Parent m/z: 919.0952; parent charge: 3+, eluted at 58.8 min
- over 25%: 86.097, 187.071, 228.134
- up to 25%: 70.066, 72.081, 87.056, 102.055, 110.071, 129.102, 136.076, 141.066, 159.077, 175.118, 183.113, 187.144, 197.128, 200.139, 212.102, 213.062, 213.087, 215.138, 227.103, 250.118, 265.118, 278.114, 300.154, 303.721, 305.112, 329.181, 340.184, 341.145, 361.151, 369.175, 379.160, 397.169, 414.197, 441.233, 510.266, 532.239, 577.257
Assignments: 175.118 y1 +R | 510.266 y4 +SFT | 187.071 b2 +GE | 300.154 b3 +L | 414.197 b4 +N | 577.257 b5 +Y | 397.169 b4-NH3 | 159.077 a2 | 187.144 TI-CO internal | 197.128 TI-H2O internal | 200.139 LN-CO internal | 212.102 NP internal | 215.138 TI internal | 227.103 PE internal | 228.134 LN internal | 250.118 NY-CO internal | 265.118 YT internal | 278.114 NY internal | 329.181 TIN internal | 340.184 PEI internal | 341.145 NPE internal | 361.151 NYT-H2O internal | 379.160 NYT internal | 441.233 PEIT internal | 70.066 imm. P | 72.081 imm. V | 86.097 imm. L/I | 87.056 imm. N | 102.055 imm. E | 110.071 imm. H | 136.076 imm. Y
Peptide: GELNYTINPEITMHMDGTEVSFTR
Match confidence: 90%
Alternatives: none close
Theoretical neutral mass: 2754.2629 Da; Precursor error: +0.3 ppm; Explained intensity: 85%; Cleavages seen: 6 of 23; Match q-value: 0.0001; Protein match: Large ribosomal subunit protein uL6 (rplF, A0ABN9YWA8); Location: 31-54; Species: Fructobacillus tropaeoli; Neutral mass: 2754.264 Da; Order not shown by the fragments: G1-E2, T6-V20, S21-T23

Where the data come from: The specimen is from Fructobacillus tropaeoli. Conditions of this sample: strain: CRL 2034; material: cell-free extract; medium: MRSf; time: 24 h growth; extract: size-exclusion chromatography selenium peak fraction, trypsin digest. The protease used was trypsin. Instrument: Q Exactive HF (fragmentation by HCD).